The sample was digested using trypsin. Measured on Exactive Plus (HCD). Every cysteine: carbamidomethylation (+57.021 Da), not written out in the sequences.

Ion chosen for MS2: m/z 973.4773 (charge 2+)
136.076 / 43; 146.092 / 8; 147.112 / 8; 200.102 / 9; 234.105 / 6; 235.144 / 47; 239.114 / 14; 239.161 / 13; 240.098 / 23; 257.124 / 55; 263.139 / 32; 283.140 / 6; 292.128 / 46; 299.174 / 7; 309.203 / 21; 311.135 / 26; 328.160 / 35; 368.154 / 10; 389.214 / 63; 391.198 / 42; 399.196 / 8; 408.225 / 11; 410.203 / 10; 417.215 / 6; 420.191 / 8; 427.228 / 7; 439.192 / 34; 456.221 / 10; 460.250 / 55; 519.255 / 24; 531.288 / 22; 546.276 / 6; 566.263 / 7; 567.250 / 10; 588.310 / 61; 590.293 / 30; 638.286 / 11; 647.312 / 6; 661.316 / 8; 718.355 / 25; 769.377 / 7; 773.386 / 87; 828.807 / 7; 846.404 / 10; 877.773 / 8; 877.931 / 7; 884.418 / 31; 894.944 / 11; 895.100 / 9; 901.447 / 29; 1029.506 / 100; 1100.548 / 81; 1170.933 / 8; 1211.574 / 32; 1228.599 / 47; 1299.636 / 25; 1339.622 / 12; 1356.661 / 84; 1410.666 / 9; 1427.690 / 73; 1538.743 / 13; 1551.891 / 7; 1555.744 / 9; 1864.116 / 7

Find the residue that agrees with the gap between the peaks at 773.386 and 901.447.
The peaks are 128.061 apart, matching glutamine (Q) with residue mass 128.059.

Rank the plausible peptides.
VYQQAGAQAGAQGQGAAGGQK [confident]

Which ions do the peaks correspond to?
mz,ion
136.076,immonium Y
147.112,y1
200.102,internal-QA
235.144,a2
257.124,internal-QQ
263.139,b2
292.128,internal-YQ
328.160,internal-QQA
389.214,y4
391.198,b3
460.250,y5
519.255,b4
531.288,y6
588.310,y7
590.293,b5
647.312,b6
718.355,b7
773.386,y9
846.404,b8
884.418,y10-NH3
901.447,y10
1029.506,y12
1100.548,y13
1211.574,y14-NH3
1228.599,y14
1299.636,y15
1339.622,y16-NH3
1356.661,y16
1410.666,y17-NH3
1427.690,y17
1538.743,y18-NH3
1555.744,y18

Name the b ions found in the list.
b2, b3, b4, b5, b6, b7 and b8.

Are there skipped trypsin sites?
Zero.

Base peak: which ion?
The identity of the m/z 1029.506 peak is y12: the last 12 residues (GAQGQGAAGGQK), charge 1+.